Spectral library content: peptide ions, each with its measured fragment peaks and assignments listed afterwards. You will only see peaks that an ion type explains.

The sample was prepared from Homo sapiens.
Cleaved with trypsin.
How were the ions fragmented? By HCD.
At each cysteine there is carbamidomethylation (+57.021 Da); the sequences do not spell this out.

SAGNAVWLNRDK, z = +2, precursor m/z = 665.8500
129.103	12 "y1-H2O"
130.087	3 "y1-NH3"
131.082	30 "a2"
147.113	11 "y1"
158.093	3 "NA-CO internal"
159.077	31 "b2"
159.091	5 "Imm-W"
172.072	10 "GN internal"
186.088	4 "NA internal"
198.088	3 "b3-H2O"
216.098	9 "b3"
243.109	17 "AGN internal"
262.139	4 "y2"
286.154	3 "VW internal"
312.131	3 "b4-H2O"
313.113	3 "b4-NH3"
314.147	3 "AGNA internal"
330.142	14 "b4"
342.179	3 "GNAV internal"
373.183	3 "a5"
383.167	12 "b5-H2O"
384.151	22 "b5-NH3"
401.178	27 "b5"
418.242	4 "y3"
472.251	3 "a6"
483.221	12 "b6-NH3"
500.247	9 "b6"
532.286	21 "y4"
628.339	3 "y5-NH3"
645.369	31 "y5"
813.434	4 "y6-H2O"
814.426	14 "y6-NH3"
831.449	100 "y6"
930.518	49 "y7"
1001.553	20 "y8"
1155.602	3 "y10-NH3"
Reliability: high, 99%

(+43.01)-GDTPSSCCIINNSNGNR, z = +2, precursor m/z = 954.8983
101.035	8 "b1"
157.097	10 "PS-CO internal"
175.119	25 "y1"
185.092	12 "PS internal"
216.062	24 "b2"
254.114	18 "PSS-H2O internal"
272.125	6 "PSS internal"
289.114	14 "a3"
299.099	13 "b3-H2O"
317.110	27 "b3"
346.183	19 "y3"
396.149	7 "b4-H2O"
432.155	8 "PSSC internal"
460.227	15 "y4"
547.259	29 "y5"
570.214	7 "b6-H2O"
592.184	9 "PSSCC internal"
644.276	6 "y6-NH3"
661.302	36 "y6"
705.271	14 "PSSCCI internal"
758.317	17 "y7-NH3"
775.345	100 "y7"
788.337	22 "y14-NH3++"
796.851	51 "y14++"
838.369	6 "y15-H2O++"
871.406	13 "y8-NH3"
888.429	76 "y8"
1001.518	22 "y9"
1144.527	7 "y10-NH3"
1161.542	37 "y10"
1304.557	6 "y11-NH3"
1321.573	27 "y11"
1391.576	7 "y12-NH3"
1408.612	26 "y12"
1495.646	17 "y13"
1575.660	8 "y14-NH3"
1592.696	37 "y14"
Reliability: high, 99%

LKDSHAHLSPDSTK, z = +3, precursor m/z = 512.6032
110.072	7 "Imm-H"
129.103	100 "y1-H2O"
130.087	7 "y1-NH3"
147.114	15 "y1"
209.106	5 "HA internal"
213.089	2 "PD internal"
225.100	7 "SH internal"
225.162	2 "b2-NH3"
242.188	6 "b2"
248.163	6 "y2"
251.151	2 "HL internal"
282.111	3 "SPD-H2O internal"
300.122	3 "SPD internal"
322.118	3 "DSH-H2O internal"
335.195	22 "y3"
340.128	11 "DSH internal"
357.219	3 "b3"
395.208	12 "b7++"
411.165	11 "DSHA internal"
433.196	2 "y4-NH3"
442.733	9 "y8++"
451.749	6 "b8++"
474.907	14 "y13+++"
475.244	15 "y13+++ iso1"
478.249	7 "y9++"
495.266	6 "b9++"
506.601	8 "parent-H2O+++"
529.269	2 "y5-H2O"
546.779	10 "y10++"
547.278	31 "y5"
590.298	16 "y11++"
601.304	8 "b11++"
634.310	36 "y6"
638.806	12 "y12-H2O++"
639.304	13 "y12-NH3++"
647.810	92 "y12++"
652.344	3 "b6"
702.857	3 "y13-H2O++"
703.352	10 "y13-NH3++"
711.858	47 "y13++"
747.394	25 "y7"
789.409	9 "b7"
884.456	19 "y8"
955.498	11 "y9"
Reliability: high, 99%